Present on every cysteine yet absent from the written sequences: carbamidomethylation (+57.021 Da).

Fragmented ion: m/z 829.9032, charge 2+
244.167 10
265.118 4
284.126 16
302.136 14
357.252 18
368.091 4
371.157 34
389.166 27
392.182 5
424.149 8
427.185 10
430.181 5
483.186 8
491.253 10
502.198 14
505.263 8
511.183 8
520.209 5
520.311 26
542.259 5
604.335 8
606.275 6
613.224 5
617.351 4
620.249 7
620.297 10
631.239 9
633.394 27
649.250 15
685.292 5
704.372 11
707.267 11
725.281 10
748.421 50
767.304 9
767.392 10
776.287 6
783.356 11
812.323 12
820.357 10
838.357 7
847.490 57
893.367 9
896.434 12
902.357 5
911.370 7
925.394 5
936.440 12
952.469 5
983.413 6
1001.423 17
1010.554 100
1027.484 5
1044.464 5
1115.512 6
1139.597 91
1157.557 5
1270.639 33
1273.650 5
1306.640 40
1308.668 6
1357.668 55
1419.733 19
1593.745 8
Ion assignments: y8 1010.554, y9 1139.597, y7 847.490, y11 1357.668, y6 748.421, b4-H2O 371.157, y10 1270.639, b4 389.166, y5 633.394, y4 520.311, y3 357.252, b3-H2O 284.126, b6 649.250, b5-H2O 502.198, b3 302.136, b7 812.323, YVDL internal 491.253, y2 244.167, b6-H2O 631.239, b8-H2O 893.367, DLYL internal 505.263, SMEY internal 511.183, b8 911.370, EYV internal 392.182, b5 520.209
Possible identities:
* DSVSMEYVDLYLPK - 99%
Mods: none; Elemental formula: C75H115N15O25S; Matched intensity: 66%; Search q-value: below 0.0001; Protein: Serpin domain-containing protein (A0A8C9YKK6); Precursor neutral mass: 1657.792 Da; Order not fixed by the main ion series: D1-V3, P13-K14

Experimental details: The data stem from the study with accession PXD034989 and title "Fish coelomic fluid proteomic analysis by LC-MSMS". Proteins were subjected to digestion with trypsin. MS/MS acquired on timsTOF Pro.